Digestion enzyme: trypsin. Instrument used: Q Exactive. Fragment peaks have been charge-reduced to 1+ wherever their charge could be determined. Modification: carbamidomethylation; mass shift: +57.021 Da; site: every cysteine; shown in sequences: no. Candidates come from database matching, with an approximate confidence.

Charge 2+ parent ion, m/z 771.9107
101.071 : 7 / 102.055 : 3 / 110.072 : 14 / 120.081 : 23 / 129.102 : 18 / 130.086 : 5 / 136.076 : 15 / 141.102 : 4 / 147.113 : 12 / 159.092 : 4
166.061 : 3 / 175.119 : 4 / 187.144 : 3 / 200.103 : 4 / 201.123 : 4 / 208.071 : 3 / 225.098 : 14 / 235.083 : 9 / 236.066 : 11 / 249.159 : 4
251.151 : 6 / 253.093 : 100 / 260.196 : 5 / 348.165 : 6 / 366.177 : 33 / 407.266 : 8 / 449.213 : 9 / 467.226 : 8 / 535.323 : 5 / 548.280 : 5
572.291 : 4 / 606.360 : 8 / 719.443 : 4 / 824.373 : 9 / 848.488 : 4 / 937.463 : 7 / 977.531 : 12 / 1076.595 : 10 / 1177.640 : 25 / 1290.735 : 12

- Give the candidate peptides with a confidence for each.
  {"DHLTVEELAQFLK": "very high, 99%"}

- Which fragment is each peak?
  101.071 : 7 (Imm-Q) / 102.055 : 3 (Imm-E) / 110.072 : 14 (Imm-H) / 120.081 : 23 (Imm-F) / 129.102 : 18 (y1-H2O) / 130.086 : 5 (y1-NH3) / 136.076 : 15 (?) / 141.102 : 4 (?) / 147.113 : 12 (y1) / 159.092 : 4 (?)
166.061 : 3 (?) / 175.119 : 4 (?) / 187.144 : 3 (?) / 200.103 : 4 (int(AQ)) / 201.123 : 4 (int(TV)) / 208.071 : 3 (?) / 225.098 : 14 (a2) / 235.083 : 9 (b2-H2O) / 236.066 : 11 (?) / 249.159 : 4 (?)
251.151 : 6 (int(HL)) / 253.093 : 100 (b2) / 260.196 : 5 (y2) / 348.165 : 6 (?) / 366.177 : 33 (b3) / 407.266 : 8 (y3) / 449.213 : 9 (b4-H2O) / 467.226 : 8 (b4) / 535.323 : 5 (y4) / 548.280 : 5 (b5-H2O)
572.291 : 4 (?) / 606.360 : 8 (y5) / 719.443 : 4 (y6) / 824.373 : 9 (b7) / 848.488 : 4 (y7) / 937.463 : 7 (b8) / 977.531 : 12 (y8) / 1076.595 : 10 (y9) / 1177.640 : 25 (y10) / 1290.735 : 12 (y11)